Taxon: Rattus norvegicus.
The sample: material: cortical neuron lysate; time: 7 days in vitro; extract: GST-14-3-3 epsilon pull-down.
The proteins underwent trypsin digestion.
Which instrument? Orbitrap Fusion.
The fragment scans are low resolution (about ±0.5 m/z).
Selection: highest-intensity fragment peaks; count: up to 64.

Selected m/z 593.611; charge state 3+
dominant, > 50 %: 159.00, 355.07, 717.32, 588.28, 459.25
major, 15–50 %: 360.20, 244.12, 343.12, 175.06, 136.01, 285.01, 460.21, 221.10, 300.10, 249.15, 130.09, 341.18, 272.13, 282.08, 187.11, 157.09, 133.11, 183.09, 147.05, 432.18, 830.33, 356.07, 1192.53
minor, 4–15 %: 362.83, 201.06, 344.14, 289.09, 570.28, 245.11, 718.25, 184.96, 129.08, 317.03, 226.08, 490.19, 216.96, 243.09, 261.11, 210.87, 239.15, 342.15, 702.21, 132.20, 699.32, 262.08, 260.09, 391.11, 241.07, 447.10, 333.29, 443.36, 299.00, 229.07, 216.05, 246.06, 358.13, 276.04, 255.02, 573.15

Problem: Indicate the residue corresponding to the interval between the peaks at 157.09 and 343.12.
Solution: The peaks are 186.03 apart, matching tryptophan (W) with residue mass 186.08.

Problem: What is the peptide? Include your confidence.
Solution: VGWFPSDC[Carbamidomethyl]LEEVANR
ID confidence: very high, 99%
Competing matches: -

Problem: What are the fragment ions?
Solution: 129.08 a2 | 157.09 b2 | 159.00 immonium W | 175.06 y1 | 272.13 y2-NH3 | 289.09 y2 | 343.12 b3 | 360.20 y3 | 459.25 y4 | 490.19 b4 | 588.28 y5 | 699.32 y6-H2O | 717.32 y6 | 718.25 y6 M+1 | 830.33 y7 | 1192.53 y10

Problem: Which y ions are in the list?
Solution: y1, y2, y3, y4, y5, y6, y7 and y10.

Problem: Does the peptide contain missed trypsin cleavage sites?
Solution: The peptide contains none.

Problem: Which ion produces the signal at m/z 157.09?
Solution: Identity of m/z 157.09: b2 - the first 2 residues (VG), charge 1+.